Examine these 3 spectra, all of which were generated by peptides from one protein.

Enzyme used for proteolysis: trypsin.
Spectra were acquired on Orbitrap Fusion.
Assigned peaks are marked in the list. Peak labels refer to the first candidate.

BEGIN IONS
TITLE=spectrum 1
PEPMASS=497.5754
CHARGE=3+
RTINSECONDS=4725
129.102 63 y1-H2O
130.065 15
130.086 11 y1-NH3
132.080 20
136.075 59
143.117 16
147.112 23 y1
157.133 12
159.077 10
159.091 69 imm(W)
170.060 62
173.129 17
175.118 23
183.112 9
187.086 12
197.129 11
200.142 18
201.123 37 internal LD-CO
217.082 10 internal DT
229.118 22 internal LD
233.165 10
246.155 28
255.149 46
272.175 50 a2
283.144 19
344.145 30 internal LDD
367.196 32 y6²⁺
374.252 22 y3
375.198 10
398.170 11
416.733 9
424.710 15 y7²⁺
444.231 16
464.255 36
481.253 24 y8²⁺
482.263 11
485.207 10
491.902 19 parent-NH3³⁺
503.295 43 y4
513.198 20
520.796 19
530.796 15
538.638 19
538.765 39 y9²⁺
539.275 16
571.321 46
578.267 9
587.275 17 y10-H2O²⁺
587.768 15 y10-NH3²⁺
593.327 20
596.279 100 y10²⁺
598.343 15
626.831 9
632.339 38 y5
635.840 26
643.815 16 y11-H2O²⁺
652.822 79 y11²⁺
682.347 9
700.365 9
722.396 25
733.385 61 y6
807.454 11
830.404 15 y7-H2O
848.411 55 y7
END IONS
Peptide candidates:
1. WLDDLDTEEARK: 99%

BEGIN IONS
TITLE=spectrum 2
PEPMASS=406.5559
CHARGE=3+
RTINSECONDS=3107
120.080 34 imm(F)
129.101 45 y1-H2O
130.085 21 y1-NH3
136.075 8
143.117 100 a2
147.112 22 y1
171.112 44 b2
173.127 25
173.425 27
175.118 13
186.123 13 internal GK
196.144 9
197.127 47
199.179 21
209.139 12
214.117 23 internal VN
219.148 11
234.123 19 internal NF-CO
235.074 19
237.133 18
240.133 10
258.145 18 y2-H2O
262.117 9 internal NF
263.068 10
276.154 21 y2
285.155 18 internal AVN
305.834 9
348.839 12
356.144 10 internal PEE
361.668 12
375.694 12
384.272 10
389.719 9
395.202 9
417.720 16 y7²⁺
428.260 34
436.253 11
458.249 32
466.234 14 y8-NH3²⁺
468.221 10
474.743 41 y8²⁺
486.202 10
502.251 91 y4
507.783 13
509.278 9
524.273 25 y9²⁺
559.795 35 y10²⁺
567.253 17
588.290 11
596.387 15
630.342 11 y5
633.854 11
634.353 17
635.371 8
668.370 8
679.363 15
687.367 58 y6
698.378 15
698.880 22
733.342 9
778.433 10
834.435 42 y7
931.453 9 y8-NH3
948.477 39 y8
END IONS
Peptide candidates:
1. VAVNFGKPEEK: 99%

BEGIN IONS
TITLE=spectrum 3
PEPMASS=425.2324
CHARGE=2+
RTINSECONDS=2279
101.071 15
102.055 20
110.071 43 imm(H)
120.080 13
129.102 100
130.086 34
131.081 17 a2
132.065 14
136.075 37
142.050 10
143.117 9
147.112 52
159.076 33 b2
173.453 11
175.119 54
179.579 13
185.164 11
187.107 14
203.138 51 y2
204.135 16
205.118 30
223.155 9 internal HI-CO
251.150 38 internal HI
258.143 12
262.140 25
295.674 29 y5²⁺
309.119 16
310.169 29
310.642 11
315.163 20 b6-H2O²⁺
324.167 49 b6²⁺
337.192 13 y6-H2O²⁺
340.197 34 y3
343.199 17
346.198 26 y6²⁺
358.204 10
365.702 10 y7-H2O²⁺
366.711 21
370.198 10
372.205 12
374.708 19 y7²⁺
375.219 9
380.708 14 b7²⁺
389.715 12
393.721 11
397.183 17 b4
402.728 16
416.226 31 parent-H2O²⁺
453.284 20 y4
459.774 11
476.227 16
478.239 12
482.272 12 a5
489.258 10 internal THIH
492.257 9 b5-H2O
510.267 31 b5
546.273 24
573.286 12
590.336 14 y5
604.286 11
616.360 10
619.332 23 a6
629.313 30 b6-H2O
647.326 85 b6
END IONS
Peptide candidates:
1. TGTHIHLA: 99%

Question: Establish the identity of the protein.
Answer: carbamate kinase (CLOSTASPAR_03079, C0D1E1, [Clostridium] asparagiforme).

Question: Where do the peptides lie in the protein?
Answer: VAVNFGKPEEK (150-160), WLDDLDTEEARK (161-172), TGTHIHLA (219-226).

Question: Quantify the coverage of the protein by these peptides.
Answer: 31 of 226 residues (14%).